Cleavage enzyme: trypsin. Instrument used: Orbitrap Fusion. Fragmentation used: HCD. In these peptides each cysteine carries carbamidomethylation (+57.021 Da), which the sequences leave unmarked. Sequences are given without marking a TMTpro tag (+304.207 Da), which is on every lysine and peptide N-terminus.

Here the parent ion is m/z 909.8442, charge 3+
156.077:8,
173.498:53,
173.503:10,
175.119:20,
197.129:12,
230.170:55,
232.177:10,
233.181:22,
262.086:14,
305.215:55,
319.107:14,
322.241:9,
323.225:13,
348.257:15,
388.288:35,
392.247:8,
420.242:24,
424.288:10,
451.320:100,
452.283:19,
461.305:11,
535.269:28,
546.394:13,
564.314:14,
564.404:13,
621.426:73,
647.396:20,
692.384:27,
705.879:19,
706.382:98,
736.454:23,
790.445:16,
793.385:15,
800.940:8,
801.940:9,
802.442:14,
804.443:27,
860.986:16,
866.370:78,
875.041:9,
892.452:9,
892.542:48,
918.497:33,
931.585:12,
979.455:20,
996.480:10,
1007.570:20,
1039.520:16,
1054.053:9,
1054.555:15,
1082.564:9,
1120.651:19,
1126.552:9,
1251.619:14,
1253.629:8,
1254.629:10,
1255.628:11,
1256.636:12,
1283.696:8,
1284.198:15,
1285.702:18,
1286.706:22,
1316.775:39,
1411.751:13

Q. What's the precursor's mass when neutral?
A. Multiplying (m/z − 1.00728) by 3 gives a neutral mass of 2726.511 Da.

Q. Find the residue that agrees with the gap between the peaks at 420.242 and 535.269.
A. The distance between the peaks is 115.027, which fits the residue mass of aspartate (D), 115.027.

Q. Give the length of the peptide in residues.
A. Length: 17 residues.

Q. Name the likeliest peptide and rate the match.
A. {"DDSEDLKPVIDGVDGIK": 0.99}

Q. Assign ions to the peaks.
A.
int(PV)	197.129
intact tag	305.215
a1	392.247
b1	420.242
y1	451.320
b2	535.269
y2-18	546.394
y2	564.404
y3	621.426
b7^2+	706.382
y4	736.454
b9^2+	804.443
b10^2+	860.986
b5	866.370
y11^2+	875.041
y6	892.542
b11^2+	918.497
y12^2+	931.585
b6	979.455
y7	1007.570
b14^2+	1054.053
b14^2+ isotope	1054.555
b15^2+	1082.564
y8	1120.651
y10	1316.775
b7	1411.751

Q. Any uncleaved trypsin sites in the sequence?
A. Missed cleavages: none.

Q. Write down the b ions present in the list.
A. b1, b2, b5, b6, b7, b9, b10, b11, b14 and b15.

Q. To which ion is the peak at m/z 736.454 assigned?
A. m/z 736.454: y4, the last 4 residues (DGIK), charge 1+.